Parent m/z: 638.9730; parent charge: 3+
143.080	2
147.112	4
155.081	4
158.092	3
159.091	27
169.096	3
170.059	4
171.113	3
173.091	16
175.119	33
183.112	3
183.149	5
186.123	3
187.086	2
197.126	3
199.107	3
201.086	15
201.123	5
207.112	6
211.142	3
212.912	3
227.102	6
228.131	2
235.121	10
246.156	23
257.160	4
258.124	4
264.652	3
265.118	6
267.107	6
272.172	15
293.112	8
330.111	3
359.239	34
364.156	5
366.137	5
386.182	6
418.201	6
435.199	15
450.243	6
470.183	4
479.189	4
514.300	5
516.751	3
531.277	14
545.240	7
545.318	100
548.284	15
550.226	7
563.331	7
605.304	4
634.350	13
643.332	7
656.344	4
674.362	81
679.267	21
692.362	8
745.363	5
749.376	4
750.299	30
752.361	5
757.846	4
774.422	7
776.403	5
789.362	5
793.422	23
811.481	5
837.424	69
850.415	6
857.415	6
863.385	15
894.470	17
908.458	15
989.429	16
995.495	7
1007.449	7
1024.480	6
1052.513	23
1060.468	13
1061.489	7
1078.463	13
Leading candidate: AEDPHEAIGSAYEWIAR
P(correct): 0.99
Also possible: none
Mods: none | Formula: C85H123N23O28 | Mass error: +3.3 ppm | Share of listed intensity explained: 69% | Cleavages seen: 13 of 16 | From protein: ABC transporter ATP-binding protein (Bd0995, Q6MP69) | Protein positions: 91-107 | Residues whose order the peaks leave open: A1-E2, D3-H5
Interpreted peaks:
- 175.119: y1 +R
- 246.156: y2 +A
- 359.239: y3 +I
- 545.318: y4 +W
- 674.362: y5 +E
- 837.424: y6 +Y
- 908.458: y7 +A
- 995.495: y8 +S
- 1052.513: y9 +G
- 201.086: b2 +AE
- 550.226: b5 +DPH
- 679.267: b6 +E
- 750.299: b7 +A
- 863.385: b8 +I
- 1007.449: b10 +GS
- 1078.463: b11 +A
- 158.092: y1-NH3
- 264.652: y4-NH3++
- 656.344: y5-H2O
- 989.429: b10-H2O
- 1060.468: b11-H2O
- 173.091: a2
- 171.113: int IG
- 235.121: int PH
- 265.118: int YE-CO
- 267.107: int HE
- 293.112: int YE
- 435.199: int PHEA
- 479.189: int YEW
- 548.284: int PHEAI
- 605.304: int PHEAIG
- 159.091: imm(W)

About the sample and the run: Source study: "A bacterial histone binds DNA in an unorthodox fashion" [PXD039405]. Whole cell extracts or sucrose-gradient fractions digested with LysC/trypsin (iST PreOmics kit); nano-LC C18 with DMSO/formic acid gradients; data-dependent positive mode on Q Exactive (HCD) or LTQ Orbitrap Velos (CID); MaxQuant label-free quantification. Experimental condition: organism: Bdellovibrio bacteriovorus; material: cells; extract: whole cell extract; method: Q Exactive, HCD, 120 min gradient. Proteolytic enzyme: trypsin. Fragmentation method: HCD.